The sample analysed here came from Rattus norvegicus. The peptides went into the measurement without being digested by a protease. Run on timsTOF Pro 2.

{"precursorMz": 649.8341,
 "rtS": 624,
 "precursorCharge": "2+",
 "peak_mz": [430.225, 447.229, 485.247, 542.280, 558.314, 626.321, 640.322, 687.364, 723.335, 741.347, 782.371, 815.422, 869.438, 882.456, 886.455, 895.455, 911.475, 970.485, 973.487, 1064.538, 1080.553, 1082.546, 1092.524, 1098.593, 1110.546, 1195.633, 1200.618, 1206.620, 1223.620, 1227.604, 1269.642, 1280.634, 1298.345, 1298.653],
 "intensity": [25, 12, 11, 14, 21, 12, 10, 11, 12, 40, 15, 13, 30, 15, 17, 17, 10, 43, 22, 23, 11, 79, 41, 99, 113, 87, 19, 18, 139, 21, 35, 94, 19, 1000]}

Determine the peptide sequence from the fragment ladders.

Precursor record: m/z 649.8341 | charge 2+ | neutral mass 1297.654 Da.

The y-ion series, read from the C-terminus, with a start of 19.018 (water plus a proton):
y ion 741.347: +722.329 = unidentified residues
y ion 869.438: +128.091 = K
y ion 970.485: +101.047 = T
y ion 1098.593: +128.108 = K
The gap from the last y ion to the whole peptide (MH+) is 200.07, which corresponds to possibly A + E, or C + P

We read the b series from the N-terminus, starting from a proton (1.007):
b ion 430.225: +429.218 = unidentified residues
b ion 558.314: +128.089 = K
b ion 687.364: +129.050 = E
b ion 815.422: +128.058 = Q
b ion 886.455: +71.033 = A
b ion 973.487: +87.032 = S
b ion 1110.546: +137.059 = H
b ion 1223.620: +113.074 = L/I
What remains between the final b ion and the whole peptide (MH+, less water)? 57.03 = G

These steps get as far as [gap 200.07]KTKEQASHLG, leaving the gaps open. Any L could be I.

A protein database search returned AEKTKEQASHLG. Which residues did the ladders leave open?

200.07 = AE (calculated 200.080)
Calculated mass 1297.663 Da; observed 1297.654 Da.

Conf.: confident
Assigned peaks:
430.225,b4+
558.314,b5+
687.364,b6+
723.335,y7-H2O+
741.347,y7+
815.422,b7+
869.438,y8+
886.455,b8+
970.485,y9+
973.487,b9+
1082.546,a10+
1092.524,b10-H2O+
1098.593,y10+
1110.546,b10+
1195.633,a11+
1223.620,b11+
1298.653,prec+